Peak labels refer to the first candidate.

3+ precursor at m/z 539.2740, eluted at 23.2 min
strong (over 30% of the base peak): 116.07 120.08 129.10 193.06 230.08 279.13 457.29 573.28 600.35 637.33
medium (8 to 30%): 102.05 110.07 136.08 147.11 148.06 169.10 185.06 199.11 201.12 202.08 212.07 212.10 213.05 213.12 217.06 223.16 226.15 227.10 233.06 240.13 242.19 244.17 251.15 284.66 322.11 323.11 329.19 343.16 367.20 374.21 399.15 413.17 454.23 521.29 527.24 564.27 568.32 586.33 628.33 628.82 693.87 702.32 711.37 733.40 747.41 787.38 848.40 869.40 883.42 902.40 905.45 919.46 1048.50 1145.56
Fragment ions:
m/z 102.05: imm E
m/z 120.08: imm F
m/z 129.10: y_1-H2O
m/z 147.11: y_1
m/z 199.11: int PE-CO
m/z 202.08: a_2
m/z 212.07: b_2-H2O
m/z 213.05: b_2-NH3
m/z 226.15: y_2-H2O
m/z 227.10: int PE
m/z 230.08: b_2
m/z 242.19: int LK
m/z 244.17: y_2
m/z 343.16: b_3
m/z 367.20: y_6++
m/z 413.17: int PEGE
m/z 454.23: b_4-NH3
m/z 457.29: y_4
m/z 564.27: y_10-H2O++
m/z 573.28: y_10++
m/z 586.33: y_5
m/z 628.33: y_11-H2O++
m/z 628.82: y_11-NH3++
m/z 637.33: y_11++
m/z 693.87: y_12++
m/z 733.40: y_6
m/z 883.42: b_8
m/z 919.46: y_8
m/z 1048.50: y_9
m/z 1145.56: y_10
Proposed sequence: DNLKPEGEFEGRPK (99%)
PTMs: none
Cleavages seen: 10 of 13
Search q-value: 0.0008
Stretches of unproven order: D1-N2, G7-E8, G11-R12

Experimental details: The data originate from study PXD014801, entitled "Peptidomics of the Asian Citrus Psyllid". Organism of origin: Diaphorina citri. The peptides under study were measured in the absence of a protease digestion step. The mass spectrometer used for acquisition was Orbitrap Fusion Lumos.